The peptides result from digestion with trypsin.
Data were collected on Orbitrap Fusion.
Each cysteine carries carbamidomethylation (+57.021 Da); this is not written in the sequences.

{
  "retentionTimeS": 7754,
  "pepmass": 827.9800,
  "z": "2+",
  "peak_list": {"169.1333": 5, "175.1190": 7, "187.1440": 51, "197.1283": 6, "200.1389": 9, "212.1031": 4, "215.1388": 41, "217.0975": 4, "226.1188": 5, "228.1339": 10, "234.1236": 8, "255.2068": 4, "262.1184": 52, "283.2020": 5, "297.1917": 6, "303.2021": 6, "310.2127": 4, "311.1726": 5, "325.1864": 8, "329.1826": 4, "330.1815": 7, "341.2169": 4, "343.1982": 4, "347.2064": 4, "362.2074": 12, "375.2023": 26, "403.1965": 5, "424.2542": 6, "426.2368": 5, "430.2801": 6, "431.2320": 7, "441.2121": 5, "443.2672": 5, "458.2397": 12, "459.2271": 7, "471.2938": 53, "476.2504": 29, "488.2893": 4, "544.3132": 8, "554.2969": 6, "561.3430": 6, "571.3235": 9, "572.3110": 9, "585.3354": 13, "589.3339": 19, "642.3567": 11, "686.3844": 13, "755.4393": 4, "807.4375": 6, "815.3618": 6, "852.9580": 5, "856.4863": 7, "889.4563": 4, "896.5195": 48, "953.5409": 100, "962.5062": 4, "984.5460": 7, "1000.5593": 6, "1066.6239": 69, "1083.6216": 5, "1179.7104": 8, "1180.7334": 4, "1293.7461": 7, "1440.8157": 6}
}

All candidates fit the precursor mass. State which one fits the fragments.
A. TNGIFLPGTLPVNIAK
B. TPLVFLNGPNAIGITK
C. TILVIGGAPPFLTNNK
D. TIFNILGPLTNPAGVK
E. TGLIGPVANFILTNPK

Answer: D (TIFNILGPLTNPAGVK).

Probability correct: 99%
Ions assigned:
187.1440,a2
197.1283,b2-H2O
200.1389,internal-NI-CO
212.1031,internal-NP
215.1388,b2
226.1188,internal-PAG
228.1339,internal-NI
234.1236,internal-FN-CO
262.1184,internal-FN
303.2021,y3
311.1726,internal-LTN-H2O
325.1864,internal-PAGV
329.1826,internal-LTN
341.2169,internal-NIL
362.2074,b3
375.2023,internal-IFN
426.2368,internal-PLTN
458.2397,b4-H2O
459.2271,b4-NH3
471.2938,y5
476.2504,b4
488.2893,internal-IFNI
561.3430,a5
571.3235,b5-H2O
572.3110,b5-NH3
585.3354,y6
589.3339,b5
686.3844,y7
856.4863,b8
896.5195,y9
953.5409,y10
1066.6239,y11
1179.7104,y12
1293.7461,y13
1440.8157,y14